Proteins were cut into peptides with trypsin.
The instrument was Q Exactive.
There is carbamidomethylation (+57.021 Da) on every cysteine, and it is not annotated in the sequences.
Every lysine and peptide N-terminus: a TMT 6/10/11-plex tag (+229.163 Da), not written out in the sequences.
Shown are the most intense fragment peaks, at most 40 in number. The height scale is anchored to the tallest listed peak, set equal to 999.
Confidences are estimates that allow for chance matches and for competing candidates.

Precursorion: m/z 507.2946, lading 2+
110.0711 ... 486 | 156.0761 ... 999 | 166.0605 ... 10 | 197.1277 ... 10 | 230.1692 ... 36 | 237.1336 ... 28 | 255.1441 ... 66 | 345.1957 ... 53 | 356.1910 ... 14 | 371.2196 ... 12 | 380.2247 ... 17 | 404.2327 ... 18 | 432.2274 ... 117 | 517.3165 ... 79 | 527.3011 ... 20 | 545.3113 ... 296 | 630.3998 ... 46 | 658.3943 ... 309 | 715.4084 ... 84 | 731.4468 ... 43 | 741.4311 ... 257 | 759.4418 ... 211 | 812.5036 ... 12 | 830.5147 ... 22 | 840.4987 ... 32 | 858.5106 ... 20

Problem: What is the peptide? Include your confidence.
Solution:
1. DSLLTVH (confidence 99%)

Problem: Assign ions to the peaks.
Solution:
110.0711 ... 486 imm(H) | 156.0761 ... 999 y1 | 166.0605 ... 10 ? | 197.1277 ... 10 ? | 230.1692 ... 36 cleaved tag | 237.1336 ... 28 y2-18 | 255.1441 ... 66 y2 | 345.1957 ... 53 b1 | 356.1910 ... 14 y3 | 371.2196 ... 12 ? | 380.2247 ... 17 ? | 404.2327 ... 18 a2 | 432.2274 ... 117 b2 | 517.3165 ... 79 a3 | 527.3011 ... 20 b3-18 | 545.3113 ... 296 b3 | 630.3998 ... 46 a4 | 658.3943 ... 309 b4 | 715.4084 ... 84 ? | 731.4468 ... 43 a5 | 741.4311 ... 257 b5-18 | 759.4418 ... 211 b5 | 812.5036 ... 12 ? | 830.5147 ... 22 a6 | 840.4987 ... 32 b6-18 | 858.5106 ... 20 b6

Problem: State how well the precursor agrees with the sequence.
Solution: Compared with the calculated m/z (507.2951), the error amounts to -0.9 ppm.

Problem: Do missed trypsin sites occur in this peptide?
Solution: There are none.